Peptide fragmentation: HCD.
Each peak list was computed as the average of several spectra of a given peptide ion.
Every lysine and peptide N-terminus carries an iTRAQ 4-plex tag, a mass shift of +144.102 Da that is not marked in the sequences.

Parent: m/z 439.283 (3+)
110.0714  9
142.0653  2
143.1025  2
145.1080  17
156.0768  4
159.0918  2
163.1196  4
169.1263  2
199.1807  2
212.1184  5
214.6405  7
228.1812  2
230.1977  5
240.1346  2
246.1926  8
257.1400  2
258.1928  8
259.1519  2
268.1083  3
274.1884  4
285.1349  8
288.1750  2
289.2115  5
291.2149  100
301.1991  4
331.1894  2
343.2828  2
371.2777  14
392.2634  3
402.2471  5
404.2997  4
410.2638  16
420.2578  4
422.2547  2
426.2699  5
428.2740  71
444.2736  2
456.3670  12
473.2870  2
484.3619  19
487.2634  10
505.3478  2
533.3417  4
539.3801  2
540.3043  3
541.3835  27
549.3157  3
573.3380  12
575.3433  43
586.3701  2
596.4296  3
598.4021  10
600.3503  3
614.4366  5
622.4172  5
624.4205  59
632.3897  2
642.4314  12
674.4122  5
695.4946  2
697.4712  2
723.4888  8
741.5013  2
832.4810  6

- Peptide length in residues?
  9 amino acid residues.

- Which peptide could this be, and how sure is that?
  LLIGTVFHK [very high]

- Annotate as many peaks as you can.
  291.21 → y(1)
428.27 → y(2)
214.64 → y(2)^2
575.34 → y(3)
288.18 → y(3)^2
674.41 → y(4)
832.48 → y(6)
473.29 → y(7)^2
258.19 → b(1)
371.28 → b(2)
484.36 → b(3)
541.38 → b(4)
642.43 → b(5)
741.50 → b(6)
274.19 → y(1)-NH3
410.26 → y(2)-H2O
624.42 → b(5)-H2O
723.49 → b(6)-H2O
230.20 → a(1)
343.28 → a(2)
456.37 → a(3)
614.44 → a(5)
257.14 → int(FH-CO)
285.13 → int(FH)
110.07 → imm(H)
145.11 → whole tag

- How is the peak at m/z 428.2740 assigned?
  The m/z 428.2740 peak is y(2), meaning the last 2 residues (HK), charge 1+.

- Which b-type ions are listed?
  b1, b2, b3, b4, b5 and b6.

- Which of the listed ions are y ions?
  y1, y2, y3, y4, y6 and y7.